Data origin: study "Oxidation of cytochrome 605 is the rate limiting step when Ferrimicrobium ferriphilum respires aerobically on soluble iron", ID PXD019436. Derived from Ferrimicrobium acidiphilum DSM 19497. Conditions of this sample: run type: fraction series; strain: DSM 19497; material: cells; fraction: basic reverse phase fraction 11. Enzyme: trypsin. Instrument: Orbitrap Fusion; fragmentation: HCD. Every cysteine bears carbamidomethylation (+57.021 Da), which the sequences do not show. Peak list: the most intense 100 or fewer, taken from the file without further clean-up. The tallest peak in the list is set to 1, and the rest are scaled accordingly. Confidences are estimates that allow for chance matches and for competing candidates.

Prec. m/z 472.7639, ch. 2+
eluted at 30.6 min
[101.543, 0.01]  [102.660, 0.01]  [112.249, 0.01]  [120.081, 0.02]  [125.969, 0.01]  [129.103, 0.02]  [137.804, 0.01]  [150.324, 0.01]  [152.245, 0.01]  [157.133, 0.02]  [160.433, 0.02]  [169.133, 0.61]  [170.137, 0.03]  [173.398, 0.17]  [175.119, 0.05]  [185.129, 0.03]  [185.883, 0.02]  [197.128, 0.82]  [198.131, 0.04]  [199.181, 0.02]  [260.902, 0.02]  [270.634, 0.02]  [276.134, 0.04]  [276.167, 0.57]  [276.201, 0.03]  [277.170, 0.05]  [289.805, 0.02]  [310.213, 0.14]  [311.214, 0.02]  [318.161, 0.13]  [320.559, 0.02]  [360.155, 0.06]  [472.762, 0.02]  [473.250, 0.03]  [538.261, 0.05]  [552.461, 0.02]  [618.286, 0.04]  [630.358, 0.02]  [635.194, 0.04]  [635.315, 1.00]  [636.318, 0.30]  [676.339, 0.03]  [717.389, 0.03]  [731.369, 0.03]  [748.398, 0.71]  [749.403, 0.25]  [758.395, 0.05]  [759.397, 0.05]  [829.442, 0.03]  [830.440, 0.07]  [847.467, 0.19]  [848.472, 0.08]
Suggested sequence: PVLPFDTR (99%)
Mass error: +0.6 ppm
Cleavages seen: 6 of 7
Protein: Carbohydrate acetyl esterase/feruloyl esterase (axe1-6A, A0A0D8FSW6)
Species: Ferrimicrobium acidiphilum
Measured neutral mass: 943.513 Da
Order taken from the database: F5-D6
Peak labels: 175.119 y1 | 276.167 y2 | 538.261 y4 | 635.315 y5 | 318.161 y5 2+ | 748.398 y6 | 847.467 y7 | 197.128 b2 | 310.213 b3 | 618.286 y5-NH3 | 731.369 y6-NH3 | 830.440 y7-NH3 | 169.133 a2 | 472.762 p 2+ | 360.155 PFD internal | 120.081 immonium F | 170.137 a2 M+1 | 198.131 b2 M+1 | 277.170 y2 M+1 | 311.214 b3 M+1 | 636.318 y5 M+1 | 749.403 y6 M+1 | 848.472 y7 M+1